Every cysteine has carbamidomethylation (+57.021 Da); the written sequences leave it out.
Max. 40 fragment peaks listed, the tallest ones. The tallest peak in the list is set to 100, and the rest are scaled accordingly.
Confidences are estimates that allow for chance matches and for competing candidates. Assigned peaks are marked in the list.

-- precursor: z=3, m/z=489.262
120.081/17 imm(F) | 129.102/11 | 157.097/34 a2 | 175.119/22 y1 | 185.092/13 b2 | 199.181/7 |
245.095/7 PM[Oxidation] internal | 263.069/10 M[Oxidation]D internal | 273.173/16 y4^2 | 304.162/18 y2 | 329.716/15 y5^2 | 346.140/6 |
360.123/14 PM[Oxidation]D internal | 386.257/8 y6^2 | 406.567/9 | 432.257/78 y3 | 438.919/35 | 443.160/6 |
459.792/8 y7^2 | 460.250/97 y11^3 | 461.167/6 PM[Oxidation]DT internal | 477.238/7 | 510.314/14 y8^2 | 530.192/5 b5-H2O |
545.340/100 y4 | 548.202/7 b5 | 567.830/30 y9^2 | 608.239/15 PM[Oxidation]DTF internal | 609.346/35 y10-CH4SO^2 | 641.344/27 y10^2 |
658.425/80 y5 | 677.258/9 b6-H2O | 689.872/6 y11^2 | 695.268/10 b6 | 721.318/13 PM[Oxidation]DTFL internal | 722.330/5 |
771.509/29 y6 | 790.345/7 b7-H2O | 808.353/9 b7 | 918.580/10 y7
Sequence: SPM[Oxidation]DTFLLIKER, probability 0.99
Mods: oxidation on M3 | Chemical formula: C65H108N16O20S | Monoisotopic mass: 1464.7647 Da | Source protein: Leukocyte immunoglobulin-like receptor subfamily B member 4 (LILRB4, Q8NHJ6) | Organism: Homo sapiens | Order not fixed by the main ion series: none

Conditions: Source species: Homo sapiens. Digestion: trypsin. Fragmentation = HCD.